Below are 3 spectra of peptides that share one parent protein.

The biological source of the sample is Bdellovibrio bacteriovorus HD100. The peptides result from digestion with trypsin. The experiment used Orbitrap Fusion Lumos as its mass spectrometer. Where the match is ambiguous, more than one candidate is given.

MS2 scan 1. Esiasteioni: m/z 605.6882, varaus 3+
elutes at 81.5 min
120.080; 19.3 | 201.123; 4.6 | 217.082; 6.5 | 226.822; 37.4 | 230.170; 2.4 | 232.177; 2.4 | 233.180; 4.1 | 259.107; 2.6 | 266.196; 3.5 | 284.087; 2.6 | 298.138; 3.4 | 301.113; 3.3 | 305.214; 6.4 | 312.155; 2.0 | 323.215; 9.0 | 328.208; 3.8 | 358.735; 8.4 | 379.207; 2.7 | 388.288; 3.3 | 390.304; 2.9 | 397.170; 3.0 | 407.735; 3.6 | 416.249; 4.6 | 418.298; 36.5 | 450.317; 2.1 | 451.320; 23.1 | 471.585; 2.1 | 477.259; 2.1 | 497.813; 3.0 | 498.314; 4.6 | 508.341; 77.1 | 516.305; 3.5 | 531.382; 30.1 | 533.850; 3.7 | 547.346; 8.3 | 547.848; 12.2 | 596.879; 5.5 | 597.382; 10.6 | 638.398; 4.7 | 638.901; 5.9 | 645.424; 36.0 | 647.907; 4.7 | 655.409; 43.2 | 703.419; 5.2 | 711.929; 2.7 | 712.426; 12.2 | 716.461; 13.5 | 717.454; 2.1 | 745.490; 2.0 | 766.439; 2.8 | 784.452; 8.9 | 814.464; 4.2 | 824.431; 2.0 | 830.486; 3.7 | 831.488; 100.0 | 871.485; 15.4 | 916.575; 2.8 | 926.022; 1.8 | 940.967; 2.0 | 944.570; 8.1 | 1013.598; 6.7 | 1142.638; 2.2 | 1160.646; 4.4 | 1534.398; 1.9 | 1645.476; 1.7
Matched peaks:
451.320  y1+
508.341  y2+
655.409  y3+
328.208  y3++
784.452  y4+
871.485  y5+
418.298  b1+
531.382  b2+
645.424  b3+
716.461  b4+
831.488  b5+
944.570  b6+
1160.646  b8+
766.439  y4-H2O+
814.464  b5-NH3+
1013.598  b7-H2O+
1142.638  b8-H2O+
390.304  a1+
916.575  a6+
201.123  IS internal
217.082  SE internal
301.113  NAD internal
120.080  immonium F
305.214  whole tag
Best hit: (tmtpro)-LLNADISEFGK(tmtpro) (99%)

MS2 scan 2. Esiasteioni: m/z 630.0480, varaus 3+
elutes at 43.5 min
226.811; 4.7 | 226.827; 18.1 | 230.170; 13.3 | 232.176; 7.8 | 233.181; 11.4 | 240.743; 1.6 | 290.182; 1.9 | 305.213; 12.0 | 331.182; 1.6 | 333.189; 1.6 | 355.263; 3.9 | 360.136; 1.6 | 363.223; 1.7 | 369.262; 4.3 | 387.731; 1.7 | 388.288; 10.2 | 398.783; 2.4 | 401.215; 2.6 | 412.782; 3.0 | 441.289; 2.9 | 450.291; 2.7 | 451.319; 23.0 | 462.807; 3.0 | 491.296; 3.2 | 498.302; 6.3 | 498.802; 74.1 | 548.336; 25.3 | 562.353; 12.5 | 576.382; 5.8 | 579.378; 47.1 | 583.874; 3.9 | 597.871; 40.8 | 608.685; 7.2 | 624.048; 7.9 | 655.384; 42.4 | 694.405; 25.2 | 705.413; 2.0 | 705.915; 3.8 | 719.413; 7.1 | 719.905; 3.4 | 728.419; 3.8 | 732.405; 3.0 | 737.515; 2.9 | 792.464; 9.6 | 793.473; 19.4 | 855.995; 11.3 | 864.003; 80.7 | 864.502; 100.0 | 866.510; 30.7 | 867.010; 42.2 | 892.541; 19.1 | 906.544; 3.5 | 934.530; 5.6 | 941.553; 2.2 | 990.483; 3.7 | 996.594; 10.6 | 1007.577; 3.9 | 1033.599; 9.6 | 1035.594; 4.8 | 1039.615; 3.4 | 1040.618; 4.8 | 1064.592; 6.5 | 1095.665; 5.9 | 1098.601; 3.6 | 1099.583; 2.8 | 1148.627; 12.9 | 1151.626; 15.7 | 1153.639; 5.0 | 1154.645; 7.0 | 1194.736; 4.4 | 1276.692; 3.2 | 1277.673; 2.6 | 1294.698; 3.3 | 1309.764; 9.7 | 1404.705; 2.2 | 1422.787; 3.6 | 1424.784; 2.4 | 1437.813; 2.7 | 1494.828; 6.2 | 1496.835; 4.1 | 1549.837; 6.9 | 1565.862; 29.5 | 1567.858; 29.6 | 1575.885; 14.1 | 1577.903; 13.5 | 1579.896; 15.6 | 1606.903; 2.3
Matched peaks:
451.319  y1+
579.378  y2+
694.405  y3+
793.473  y4+
892.541  y5+
1007.577  y6+
1064.592  y7+
1151.626  y8+
737.515  b1+
369.262  b1++
412.782  b2++
441.289  b3++
996.594  b4+
498.802  b4++
1095.665  b5+
548.336  b5++
1194.736  b6+
597.871  b6++
1309.764  b7+
655.384  b7++
1437.813  b8+
719.413  b8++
562.353  y2-NH3+
624.048  parent-H2O+++
305.213  whole tag
Best hit: (tmtpro)-K(tmtpro)SGDVVDQK(tmtpro) (99%)

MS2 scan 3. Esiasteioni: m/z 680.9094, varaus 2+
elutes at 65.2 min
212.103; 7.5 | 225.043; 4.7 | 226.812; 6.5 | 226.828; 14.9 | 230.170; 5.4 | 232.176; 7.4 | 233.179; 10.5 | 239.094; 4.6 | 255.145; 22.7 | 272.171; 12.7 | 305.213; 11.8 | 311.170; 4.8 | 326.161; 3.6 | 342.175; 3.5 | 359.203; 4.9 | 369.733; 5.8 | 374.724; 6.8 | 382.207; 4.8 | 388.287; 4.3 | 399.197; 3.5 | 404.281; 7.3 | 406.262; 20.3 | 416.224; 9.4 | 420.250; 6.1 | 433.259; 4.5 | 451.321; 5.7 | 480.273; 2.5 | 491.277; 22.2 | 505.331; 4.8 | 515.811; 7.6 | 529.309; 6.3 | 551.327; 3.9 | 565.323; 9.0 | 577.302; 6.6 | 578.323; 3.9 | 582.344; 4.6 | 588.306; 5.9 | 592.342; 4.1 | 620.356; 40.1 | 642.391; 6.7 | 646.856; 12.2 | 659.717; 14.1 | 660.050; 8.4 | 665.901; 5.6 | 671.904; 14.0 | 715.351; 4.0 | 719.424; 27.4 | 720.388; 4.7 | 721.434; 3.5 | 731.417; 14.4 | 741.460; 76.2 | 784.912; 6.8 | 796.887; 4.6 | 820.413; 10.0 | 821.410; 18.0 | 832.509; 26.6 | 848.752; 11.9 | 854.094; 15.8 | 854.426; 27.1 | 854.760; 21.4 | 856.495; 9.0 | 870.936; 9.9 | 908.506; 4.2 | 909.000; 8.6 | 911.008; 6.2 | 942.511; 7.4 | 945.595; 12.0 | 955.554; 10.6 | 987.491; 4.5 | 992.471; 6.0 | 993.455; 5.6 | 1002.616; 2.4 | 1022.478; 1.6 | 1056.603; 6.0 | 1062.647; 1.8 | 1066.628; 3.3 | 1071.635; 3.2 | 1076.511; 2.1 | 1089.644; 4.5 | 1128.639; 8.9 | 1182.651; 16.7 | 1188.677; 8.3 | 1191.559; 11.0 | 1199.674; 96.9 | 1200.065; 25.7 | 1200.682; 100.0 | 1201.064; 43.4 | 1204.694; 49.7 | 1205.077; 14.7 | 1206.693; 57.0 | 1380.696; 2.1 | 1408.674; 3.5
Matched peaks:
272.171  y2+
359.203  y3+
416.224  y4+
529.309  y5+
642.391  y6+
741.460  y7+
856.495  y8+
955.554  y9+
406.262  b1+
505.331  b2+
620.356  b3+
719.424  b4+
832.509  b5+
945.595  b6+
1002.616  b7+
1089.644  b8+
255.145  y2-NH3+
342.175  y3-NH3+
399.197  y4-NH3+
1071.635  b8-H2O+
671.904  parent-H2O++
305.213  whole tag
Best hit: (tmtpro)-TVDVLIGSPR (99%)

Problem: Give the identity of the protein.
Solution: HD-GYP domain-containing protein (Bd1822, Q6MM25).

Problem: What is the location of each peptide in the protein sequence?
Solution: TVDVLIGSPR (8-17), KSGDVVDQK (174-182), LLNADISEFGK (395-405).

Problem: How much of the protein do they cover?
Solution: Coverage: 30 of 463 residues, 6%.